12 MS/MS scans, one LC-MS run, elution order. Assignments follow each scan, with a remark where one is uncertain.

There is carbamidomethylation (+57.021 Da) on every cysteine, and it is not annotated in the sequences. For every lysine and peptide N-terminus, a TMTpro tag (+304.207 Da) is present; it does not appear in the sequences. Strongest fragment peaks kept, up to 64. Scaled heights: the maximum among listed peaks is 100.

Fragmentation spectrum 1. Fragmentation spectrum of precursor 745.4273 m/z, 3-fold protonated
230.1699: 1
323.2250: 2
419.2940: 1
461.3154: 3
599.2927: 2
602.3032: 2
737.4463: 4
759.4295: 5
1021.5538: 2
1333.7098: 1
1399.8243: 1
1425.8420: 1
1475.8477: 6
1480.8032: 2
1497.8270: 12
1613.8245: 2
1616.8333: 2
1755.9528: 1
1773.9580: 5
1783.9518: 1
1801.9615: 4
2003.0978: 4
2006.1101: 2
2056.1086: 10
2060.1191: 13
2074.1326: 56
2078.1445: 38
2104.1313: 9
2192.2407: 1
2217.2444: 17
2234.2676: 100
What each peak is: 737.4463 (y4), 1773.9580 (y11), 461.3154 (b1), 1497.8270 (b8), 1783.9518 (b11), 1755.9528 (y11-H2O), 1480.8032 (b8-NH3), 2234.2676 (p)
Rank 1: RPGESKPDSQAK plus a sodium ion in place of a proton (+21.982 Da), site not determined
Certainty: 0.40
Alternatives: -

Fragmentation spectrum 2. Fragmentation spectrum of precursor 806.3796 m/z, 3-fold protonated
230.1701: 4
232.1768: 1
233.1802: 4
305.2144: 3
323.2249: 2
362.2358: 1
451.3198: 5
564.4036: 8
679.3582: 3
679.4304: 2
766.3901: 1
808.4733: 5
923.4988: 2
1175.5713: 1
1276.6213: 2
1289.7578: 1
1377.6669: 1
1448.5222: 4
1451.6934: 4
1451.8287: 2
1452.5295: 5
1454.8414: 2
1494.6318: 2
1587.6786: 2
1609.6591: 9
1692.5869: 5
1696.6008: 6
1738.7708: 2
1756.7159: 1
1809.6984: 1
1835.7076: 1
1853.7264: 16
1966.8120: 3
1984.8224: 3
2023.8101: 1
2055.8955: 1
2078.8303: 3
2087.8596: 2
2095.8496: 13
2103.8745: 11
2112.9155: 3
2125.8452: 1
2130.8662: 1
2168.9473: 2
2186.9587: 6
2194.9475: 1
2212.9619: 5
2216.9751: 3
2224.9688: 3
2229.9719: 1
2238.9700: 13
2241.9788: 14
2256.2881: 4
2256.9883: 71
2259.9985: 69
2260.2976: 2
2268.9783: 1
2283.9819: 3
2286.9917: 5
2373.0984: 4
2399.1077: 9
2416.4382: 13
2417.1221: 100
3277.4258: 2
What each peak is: 451.3198 (y1), 564.4036 (y2), 679.4304 (y3), 808.4733 (y4), 923.4988 (y5), 1175.5713 (y7), 1276.6213 (y8), 1377.6669 (y9), 1738.7708 (y12), 2055.8955 (y15), 362.2358 (b1), 679.3582 (b4), 766.3901 (b5), 1494.6318 (b11), 1609.6591 (b12), 1853.7264 (b14), 1966.8120 (b15), 1835.7076 (b14-H2O), 2417.1221 (p), 305.2144 (intact tag)
Rank 1: GSTESCNTTTEDEDLK and a sodium ion in place of a proton (+21.982 Da), position not fixed by the fragments
Certainty: 0.40
Alternatives: -

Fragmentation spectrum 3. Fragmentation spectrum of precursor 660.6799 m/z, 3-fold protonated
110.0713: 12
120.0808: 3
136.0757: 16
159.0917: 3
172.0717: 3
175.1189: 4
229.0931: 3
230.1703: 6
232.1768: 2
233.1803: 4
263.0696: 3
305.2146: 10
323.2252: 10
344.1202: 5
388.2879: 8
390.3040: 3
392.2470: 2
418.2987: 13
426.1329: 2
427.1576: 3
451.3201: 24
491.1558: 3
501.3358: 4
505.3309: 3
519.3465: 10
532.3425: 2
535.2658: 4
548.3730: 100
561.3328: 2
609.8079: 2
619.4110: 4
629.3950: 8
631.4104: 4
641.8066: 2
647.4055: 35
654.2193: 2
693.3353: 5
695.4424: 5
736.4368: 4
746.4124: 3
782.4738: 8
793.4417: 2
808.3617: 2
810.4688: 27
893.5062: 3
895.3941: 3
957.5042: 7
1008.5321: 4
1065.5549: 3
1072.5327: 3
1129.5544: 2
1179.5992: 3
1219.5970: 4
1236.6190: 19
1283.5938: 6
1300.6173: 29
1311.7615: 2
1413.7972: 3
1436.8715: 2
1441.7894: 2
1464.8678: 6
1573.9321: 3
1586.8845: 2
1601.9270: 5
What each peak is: 451.3201 (y1), 548.3730 (y2), 736.4368 (y4), 418.2987 (b1), 519.3465 (b2), 647.4055 (b3), 810.4688 (b4), 957.5042 (b5), 1072.5327 (b6), 1129.5544 (b7), 1300.6173 (b9), 501.3358 (b2-H2O), 629.3950 (b3-H2O), 793.4417 (b4-NH3), 893.5062 (b5-CH4SO), 1008.5321 (b6-CH4SO), 1065.5549 (b7-CH4SO), 1179.5992 (b8-CH4SO), 1236.6190 (b9-CH4SO), 1283.5938 (b9-NH3), 390.3040 (a1), 619.4110 (a3), 782.4738 (a4), 172.0717 (internal GN), 229.0931 (internal GNG), 263.0696 (internal M[+15.9949]D), 344.1202 (internal DGNG), 426.1329 (internal YM[+15.9949]D), 136.0757 (immonium Y), 305.2146 (intact tag)
Rank 1: LTQYM[+15.9949]DGNGMPK isolated at M+1
Certainty: 0.99
Alternatives: -
Elemental formula: C73[13C]14H141N17[15N]4O26S2; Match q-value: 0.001; Protein's organism: Rattus norvegicus; Residues whose order the peaks leave open: none

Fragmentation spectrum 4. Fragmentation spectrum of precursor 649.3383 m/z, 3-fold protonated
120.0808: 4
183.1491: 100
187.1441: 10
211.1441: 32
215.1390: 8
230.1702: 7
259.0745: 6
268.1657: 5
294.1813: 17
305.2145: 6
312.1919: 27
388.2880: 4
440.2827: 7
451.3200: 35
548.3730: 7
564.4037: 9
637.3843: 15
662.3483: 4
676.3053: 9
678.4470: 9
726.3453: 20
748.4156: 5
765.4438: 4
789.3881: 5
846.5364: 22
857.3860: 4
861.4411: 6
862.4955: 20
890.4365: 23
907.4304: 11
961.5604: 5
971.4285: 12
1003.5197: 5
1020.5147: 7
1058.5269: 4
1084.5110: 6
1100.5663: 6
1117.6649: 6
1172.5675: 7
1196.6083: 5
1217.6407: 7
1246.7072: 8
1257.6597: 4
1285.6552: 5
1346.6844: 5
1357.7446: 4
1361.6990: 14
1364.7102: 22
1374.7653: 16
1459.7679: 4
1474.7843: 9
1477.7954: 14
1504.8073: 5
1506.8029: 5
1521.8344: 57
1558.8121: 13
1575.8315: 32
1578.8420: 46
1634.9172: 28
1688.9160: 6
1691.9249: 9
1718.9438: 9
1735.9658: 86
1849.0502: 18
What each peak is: 451.3200 (y1), 637.3843 (y3), 765.4438 (y4), 862.4955 (y5), 726.3453 (b3), 857.3860 (b4), 971.4285 (b5), 1084.5110 (b6), 748.4156 (y4-NH3), 662.3483 (b3-CH4SO), 907.4304 (b5-CH4SO), 1020.5147 (b6-CH4SO), 305.2145 (intact tag)
Rank 1: Q[-17.0265]M[+15.9949]YMNLPQGEK
Certainty: 0.35
Alternatives: -

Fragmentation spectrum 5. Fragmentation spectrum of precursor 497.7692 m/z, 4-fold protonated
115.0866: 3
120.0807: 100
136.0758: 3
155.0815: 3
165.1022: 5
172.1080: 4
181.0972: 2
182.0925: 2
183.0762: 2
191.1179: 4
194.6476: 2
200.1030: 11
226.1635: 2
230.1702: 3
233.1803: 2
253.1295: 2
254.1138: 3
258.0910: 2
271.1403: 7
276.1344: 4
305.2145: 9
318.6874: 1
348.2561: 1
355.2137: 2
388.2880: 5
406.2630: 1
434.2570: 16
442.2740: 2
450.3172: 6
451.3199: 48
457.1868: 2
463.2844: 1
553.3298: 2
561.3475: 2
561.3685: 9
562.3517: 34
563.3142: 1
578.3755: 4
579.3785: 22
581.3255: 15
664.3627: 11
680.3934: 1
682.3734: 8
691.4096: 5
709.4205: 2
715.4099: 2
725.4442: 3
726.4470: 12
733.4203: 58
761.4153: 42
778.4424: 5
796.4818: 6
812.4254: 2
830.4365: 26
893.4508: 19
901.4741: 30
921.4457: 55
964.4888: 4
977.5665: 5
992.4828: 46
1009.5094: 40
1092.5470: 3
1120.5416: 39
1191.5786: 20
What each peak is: 451.3199 (y1), 226.1635 (y1(2+)), 579.3785 (y2), 726.4470 (y3), 434.2570 (b1), 581.3255 (b2), 664.3627 (b3), 761.4153 (b4), 921.4457 (b5), 992.4828 (b6), 1120.5416 (b7), 1191.5786 (b8), 561.3685 (y2-H2O), 562.3517 (y2-NH3), 709.4205 (y3-NH3), 355.2137 (y3-NH3(2+)), 563.3142 (b2-H2O), 406.2630 (a1), 553.3298 (a2), 733.4203 (a4), 893.4508 (a5), 964.4888 (a6), 1092.5470 (a7), 172.1080 (internal AQ-CO), 181.0972 (internal T[-18.0106]P), 200.1030 (internal AQ), 258.0910 (internal PC), 271.1403 (internal AQA), 276.1344 (internal FQ), 457.1868 (internal PCAQ), 120.0807 (immonium F), 305.2145 (intact tag)
Rank 1: EFT[-18.0106]PCAQAAFQK
Certainty: 0.40
Alternatives: -

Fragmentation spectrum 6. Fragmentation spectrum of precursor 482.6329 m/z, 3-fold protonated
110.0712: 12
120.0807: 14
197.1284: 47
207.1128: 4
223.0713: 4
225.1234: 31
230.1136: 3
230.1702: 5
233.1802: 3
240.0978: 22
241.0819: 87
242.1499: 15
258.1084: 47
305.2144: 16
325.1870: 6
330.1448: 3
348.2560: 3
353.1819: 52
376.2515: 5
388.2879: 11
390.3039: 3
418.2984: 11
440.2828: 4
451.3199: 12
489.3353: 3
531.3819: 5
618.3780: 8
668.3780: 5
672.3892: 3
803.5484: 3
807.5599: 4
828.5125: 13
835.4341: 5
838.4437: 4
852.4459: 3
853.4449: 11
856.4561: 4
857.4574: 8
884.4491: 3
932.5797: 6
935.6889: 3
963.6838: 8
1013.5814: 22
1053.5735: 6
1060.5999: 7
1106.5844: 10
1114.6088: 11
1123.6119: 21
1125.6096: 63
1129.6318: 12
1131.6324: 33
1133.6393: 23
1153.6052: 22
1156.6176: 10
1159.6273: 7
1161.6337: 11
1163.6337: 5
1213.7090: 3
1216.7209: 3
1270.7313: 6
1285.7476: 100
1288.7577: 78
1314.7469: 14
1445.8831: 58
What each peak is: no ion series assigned
Rank 1: no reliable match

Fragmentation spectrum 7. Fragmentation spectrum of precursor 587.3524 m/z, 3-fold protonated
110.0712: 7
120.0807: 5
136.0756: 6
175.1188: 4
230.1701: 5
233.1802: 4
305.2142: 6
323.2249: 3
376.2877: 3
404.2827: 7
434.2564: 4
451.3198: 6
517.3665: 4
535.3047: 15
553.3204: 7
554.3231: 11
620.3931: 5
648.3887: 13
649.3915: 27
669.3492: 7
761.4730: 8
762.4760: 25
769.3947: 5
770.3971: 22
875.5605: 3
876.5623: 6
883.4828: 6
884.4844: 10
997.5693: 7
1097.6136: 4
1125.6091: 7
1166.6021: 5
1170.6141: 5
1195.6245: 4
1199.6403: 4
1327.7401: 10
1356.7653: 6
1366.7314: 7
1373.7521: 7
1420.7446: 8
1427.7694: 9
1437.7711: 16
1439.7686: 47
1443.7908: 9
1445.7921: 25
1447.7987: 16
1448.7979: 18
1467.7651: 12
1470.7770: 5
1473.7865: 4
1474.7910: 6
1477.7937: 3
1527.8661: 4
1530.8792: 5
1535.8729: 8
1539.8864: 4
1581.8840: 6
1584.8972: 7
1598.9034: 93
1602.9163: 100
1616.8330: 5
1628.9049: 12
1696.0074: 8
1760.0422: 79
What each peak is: no ion series assigned
Rank 1: unassigned

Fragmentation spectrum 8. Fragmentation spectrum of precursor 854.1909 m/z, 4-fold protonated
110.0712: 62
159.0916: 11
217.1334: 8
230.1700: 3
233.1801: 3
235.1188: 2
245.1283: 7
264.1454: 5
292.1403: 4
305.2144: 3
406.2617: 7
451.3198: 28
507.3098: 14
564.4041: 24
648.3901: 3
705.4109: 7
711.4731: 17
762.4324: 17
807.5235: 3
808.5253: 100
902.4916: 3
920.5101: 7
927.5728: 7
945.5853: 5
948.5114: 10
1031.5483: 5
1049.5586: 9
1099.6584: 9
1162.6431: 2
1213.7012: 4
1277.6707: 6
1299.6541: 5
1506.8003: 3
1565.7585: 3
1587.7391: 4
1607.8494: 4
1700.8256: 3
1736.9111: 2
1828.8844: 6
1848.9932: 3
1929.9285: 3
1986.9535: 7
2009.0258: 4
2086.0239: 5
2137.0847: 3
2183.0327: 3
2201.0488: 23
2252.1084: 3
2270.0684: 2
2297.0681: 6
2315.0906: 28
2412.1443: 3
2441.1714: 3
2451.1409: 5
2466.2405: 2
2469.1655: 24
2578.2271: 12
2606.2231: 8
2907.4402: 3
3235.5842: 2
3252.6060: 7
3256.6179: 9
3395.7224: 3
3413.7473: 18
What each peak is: no ion series assigned
Rank 1: none found

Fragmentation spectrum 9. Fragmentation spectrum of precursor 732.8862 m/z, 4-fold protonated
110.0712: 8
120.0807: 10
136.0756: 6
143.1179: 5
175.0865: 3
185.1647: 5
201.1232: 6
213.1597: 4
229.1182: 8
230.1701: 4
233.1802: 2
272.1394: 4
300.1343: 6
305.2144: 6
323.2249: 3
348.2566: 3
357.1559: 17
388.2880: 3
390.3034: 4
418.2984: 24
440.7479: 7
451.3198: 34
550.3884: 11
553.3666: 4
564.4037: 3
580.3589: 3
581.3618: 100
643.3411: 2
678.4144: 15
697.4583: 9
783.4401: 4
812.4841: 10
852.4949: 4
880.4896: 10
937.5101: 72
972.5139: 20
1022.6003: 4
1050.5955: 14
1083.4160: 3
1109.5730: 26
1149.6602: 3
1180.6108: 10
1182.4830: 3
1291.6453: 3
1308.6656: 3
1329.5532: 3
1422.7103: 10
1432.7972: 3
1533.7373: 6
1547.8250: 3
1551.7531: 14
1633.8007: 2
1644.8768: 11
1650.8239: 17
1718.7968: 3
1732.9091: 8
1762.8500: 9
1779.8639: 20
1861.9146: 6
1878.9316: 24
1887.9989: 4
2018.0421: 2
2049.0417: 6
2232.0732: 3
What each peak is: 451.3198 (y1), 550.3884 (y2), 697.4583 (y3), 812.4841 (y4), 972.5139 (y5), 1109.5730 (y6), 1180.6108 (y7), 1308.6656 (y8), 1422.7103 (y9), 1551.7531 (y10), 1650.8239 (y11), 1779.8639 (y12), 1878.9316 (y13), 2049.0417 (y15), 418.2984 (b1), 581.3618 (b2), 678.4144 (b3), 880.4896 (b4), 937.5101 (b5), 1050.5955 (b6), 1149.6602 (b7), 2232.0732 (b16), 1291.6453 (y8-NH3), 1533.7373 (y10-H2O), 1633.8007 (y11-NH3), 1762.8500 (y12-NH3), 1861.9146 (y13-NH3), 390.3034 (a1), 553.3666 (a2), 852.4949 (a4), 1022.6003 (a6), 185.1647 (internal IV-CO), 201.1232 (internal VE-CO), 213.1597 (internal IV), 229.1182 (internal VE), 272.1394 (internal PW[+15.9949]-CO), 300.1343 (internal PW[+15.9949]), 357.1559 (internal PW[+15.9949]G), 110.0712 (immonium H), 120.0807 (immonium F), 136.0756 (immonium Y), 305.2144 (intact tag)
Rank 1: LYPW[+15.9949]GIVEVENQAHCDFVK
Certainty: 0.75
Alternatives: -

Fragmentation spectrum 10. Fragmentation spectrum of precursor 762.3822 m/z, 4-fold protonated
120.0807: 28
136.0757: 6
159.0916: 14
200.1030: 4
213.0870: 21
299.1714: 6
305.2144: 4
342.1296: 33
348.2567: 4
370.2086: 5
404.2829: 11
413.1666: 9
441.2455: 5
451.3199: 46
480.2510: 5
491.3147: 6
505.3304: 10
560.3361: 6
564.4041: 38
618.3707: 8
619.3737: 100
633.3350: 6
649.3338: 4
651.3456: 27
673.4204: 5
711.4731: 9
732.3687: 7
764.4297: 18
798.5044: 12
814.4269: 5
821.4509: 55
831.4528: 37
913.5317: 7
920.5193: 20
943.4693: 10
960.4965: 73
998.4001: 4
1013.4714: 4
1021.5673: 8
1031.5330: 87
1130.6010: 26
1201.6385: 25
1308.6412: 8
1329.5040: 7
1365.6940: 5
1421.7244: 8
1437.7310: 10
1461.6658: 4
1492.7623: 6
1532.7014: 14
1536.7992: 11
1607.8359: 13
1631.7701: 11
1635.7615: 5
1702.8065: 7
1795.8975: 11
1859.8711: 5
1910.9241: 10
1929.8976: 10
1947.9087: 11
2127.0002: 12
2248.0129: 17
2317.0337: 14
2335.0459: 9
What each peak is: no ion series assigned
Rank 1: unidentified

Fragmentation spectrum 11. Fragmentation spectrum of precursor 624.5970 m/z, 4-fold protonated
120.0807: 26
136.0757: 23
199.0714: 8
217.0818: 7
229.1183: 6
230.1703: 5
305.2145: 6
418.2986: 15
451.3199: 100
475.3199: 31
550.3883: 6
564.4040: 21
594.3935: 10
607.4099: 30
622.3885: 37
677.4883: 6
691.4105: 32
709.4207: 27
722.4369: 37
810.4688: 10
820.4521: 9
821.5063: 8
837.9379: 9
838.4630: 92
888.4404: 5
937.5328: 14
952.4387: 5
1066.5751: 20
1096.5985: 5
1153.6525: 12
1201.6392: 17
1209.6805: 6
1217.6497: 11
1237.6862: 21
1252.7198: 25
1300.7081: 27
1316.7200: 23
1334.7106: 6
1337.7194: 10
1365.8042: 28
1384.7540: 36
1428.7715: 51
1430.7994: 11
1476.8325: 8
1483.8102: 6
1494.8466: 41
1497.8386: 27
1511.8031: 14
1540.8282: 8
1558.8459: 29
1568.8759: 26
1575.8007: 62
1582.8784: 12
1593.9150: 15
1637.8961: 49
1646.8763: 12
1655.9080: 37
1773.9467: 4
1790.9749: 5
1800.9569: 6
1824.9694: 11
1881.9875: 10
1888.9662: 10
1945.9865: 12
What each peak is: 451.3199 (y1), 550.3883 (y2), 607.4099 (y3), 722.4369 (y4), 821.5063 (y5), 1558.8459 (y11), 418.2986 (b1), 475.3199 (b2), 622.3885 (b3), 709.4207 (b4), 838.4630 (b5), 937.5328 (b6), 1201.6392 (b8), 1300.7081 (b9), 1428.7715 (b10), 1575.8007 (b11), 1773.9467 (b13), 1888.9662 (b14), 1945.9865 (b15), 1494.8466 (y11-CH4SO), 1540.8282 (y11-H2O), 1593.9150 (y12-CH4SO), 691.4105 (b4-H2O), 820.4521 (b5-H2O), 1511.8031 (b11-CH4SO), 1824.9694 (b14-CH4SO), 1881.9875 (b15-CH4SO), 594.3935 (a3), 810.4688 (a5), 199.0714 (internal SE-H2O), 217.0818 (internal SE), 229.1183 (internal EV), 120.0807 (immonium F), 305.2145 (intact tag)
Rank 1: LGFSEVELVQM[+15.9949]VVDGVK + a sodium ion in place of a proton (+21.982 Da) (site open)
Certainty: 0.90
Alternatives: -
Protein's organism: Rattus norvegicus

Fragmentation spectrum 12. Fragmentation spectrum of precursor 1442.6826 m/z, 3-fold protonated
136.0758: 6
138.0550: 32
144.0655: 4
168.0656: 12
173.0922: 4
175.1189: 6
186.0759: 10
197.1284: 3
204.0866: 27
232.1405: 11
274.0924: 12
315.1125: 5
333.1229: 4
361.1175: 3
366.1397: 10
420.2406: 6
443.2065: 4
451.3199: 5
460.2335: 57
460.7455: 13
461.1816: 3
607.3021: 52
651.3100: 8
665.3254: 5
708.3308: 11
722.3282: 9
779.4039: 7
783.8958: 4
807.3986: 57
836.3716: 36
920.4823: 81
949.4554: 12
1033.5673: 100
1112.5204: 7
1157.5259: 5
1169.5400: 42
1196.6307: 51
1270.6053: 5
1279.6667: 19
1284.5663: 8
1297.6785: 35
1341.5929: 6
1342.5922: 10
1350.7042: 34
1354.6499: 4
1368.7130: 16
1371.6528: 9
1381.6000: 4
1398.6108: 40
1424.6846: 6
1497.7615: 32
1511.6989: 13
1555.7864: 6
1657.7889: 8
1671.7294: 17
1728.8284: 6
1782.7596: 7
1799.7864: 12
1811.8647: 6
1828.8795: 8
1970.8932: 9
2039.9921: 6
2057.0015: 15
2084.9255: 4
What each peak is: 175.1189 (y1), 232.1405 (y2), 460.2335 (y4), 607.3021 (y5), 722.3282 (y6), 836.3716 (y7), 949.4554 (y8), 1112.5204 (y9), 1169.5400 (y10), 1284.5663 (y11), 1341.5929 (y12), 1398.6108 (y13), 1511.6989 (y14), 1671.7294 (y15), 1799.7864 (y16), 2084.9255 (y19), 420.2406 (b1), 651.3100 (b3), 708.3308 (b4), 807.3986 (b5), 920.4823 (b6), 1033.5673 (b7), 1196.6307 (b8), 1297.6785 (b9), 1368.7130 (b10), 1497.7615 (b11), 1657.7889 (b12), 1728.8284 (b13), 2057.0015 (b16), 443.2065 (y4-NH3), 1782.7596 (y16-NH3), 1279.6667 (b9-H2O), 1350.7042 (b10-H2O), 1811.8647 (b14-H2O), 779.4039 (a5), 173.0922 (internal TA), 315.1125 (internal CAT-H2O), 333.1229 (internal CAT), 361.1175 (internal AEC), 461.1816 (internal CATQ), 136.0758 (immonium Y), 1342.5922 (y12+i)
Rank 1: DCAGVILYTAECATQVALDGIQCLGGN[+0.9840]GYINDFPMGR isolated at M+1
Certainty: 0.90
Alternatives: -
Elemental formula: C179[13C]7H291N47[15N]2O61S4; Protein's organism: Rattus norvegicus; Residues whose order the peaks leave open: C2-A3, T14-V16, A17-L18, D19-I21, P34-M35

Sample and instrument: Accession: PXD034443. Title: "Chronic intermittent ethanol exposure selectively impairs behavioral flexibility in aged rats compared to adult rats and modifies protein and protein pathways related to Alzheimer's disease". Material from Rattus norvegicus was analysed. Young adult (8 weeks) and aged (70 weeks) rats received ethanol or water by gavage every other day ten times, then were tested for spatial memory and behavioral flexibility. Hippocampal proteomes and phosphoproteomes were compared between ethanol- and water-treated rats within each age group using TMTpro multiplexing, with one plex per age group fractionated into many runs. The sample: material: hippocampus; time: aged (70 weeks old at start); tmt mix: ethanol gavage and water gavage rats; fraction: 6. Enzyme used for proteolysis: trypsin. Acquired on Q Exactive HF.